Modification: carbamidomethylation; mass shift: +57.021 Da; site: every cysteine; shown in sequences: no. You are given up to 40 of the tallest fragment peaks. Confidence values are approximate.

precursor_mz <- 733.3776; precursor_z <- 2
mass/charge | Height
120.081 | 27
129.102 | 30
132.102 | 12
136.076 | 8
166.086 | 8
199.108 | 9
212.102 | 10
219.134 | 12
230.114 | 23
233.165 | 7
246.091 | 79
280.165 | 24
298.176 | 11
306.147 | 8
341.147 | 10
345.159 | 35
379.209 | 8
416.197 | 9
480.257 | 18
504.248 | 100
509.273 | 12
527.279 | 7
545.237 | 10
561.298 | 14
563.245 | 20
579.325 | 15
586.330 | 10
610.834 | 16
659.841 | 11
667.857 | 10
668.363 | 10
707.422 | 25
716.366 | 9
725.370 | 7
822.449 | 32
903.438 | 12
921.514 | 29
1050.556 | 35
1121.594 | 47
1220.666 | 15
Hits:
* MNVAEVDKVTGRF | 0.99
Calculated monoisotopic mass: 1464.7395 Da
Precursor error: +0.8 ppm
Intensity explained: 56%
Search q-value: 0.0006
From protein: Small ribosomal subunit protein eS21 (RPS21, P63220)
Protein positions: 34-46
Measured neutral mass: 1464.741 Da
Specificity: one end was not made by the enzyme
Stretches of unproven order: G11-R12
Assignments: 166.086 [y1], 379.209 [y3], 480.257 [y4], 579.325 [y5], 707.422 [y6], 822.449 [y7], 921.514 [y8], 1050.556 [y9], 1121.594 [y10], 561.298 [y10++], 1220.666 [y11], 610.834 [y11++], 667.857 [y12++], 246.091 [b2], 345.159 [b3], 416.197 [b4], 545.237 [b5], 120.081 [F immonium], 668.363 [y12++ M+1]

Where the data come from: The sample was prepared from Homo sapiens. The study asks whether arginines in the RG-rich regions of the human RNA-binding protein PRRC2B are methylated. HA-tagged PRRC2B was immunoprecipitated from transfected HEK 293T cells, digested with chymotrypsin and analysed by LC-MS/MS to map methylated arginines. The sample: strain: HEK 293T; extract: chymotrypsin digest. Digestion enzyme: chymotrypsin. Spectra were acquired by HCD fragmentation; the instrument was Q Exactive.